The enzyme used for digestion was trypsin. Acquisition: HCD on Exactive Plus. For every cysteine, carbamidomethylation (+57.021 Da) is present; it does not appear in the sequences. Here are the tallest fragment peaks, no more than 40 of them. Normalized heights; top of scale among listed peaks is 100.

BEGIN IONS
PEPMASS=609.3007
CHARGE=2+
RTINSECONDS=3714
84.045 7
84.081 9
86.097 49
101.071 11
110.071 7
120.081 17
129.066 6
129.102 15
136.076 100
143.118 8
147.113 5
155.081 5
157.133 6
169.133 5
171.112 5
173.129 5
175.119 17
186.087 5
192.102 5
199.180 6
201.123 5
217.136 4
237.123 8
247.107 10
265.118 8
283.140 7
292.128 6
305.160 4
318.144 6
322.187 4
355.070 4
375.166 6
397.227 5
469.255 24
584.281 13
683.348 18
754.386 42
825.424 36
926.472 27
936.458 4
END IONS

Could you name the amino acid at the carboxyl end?
That is arginine (R).

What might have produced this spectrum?
GAYTAAVDFFR
How sure: firm, 99%

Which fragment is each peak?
{"imm. Y": 136.076, "y6": 754.386, "y7": 825.424, "y8": 926.472, "y3": 469.255, "y5": 683.348, "y1": 175.119, "imm. F": 120.081, "y4": 584.281, "a2": 101.071, "internal YT-H2O": 247.107, "internal AV-CO": 143.118, "internal YT": 265.118, "internal YT-CO": 237.123, "b3": 292.128, "b4-H2O": 375.166, "b2": 129.066, "internal AV": 171.112, "y2-NH3": 305.160, "y2": 322.187}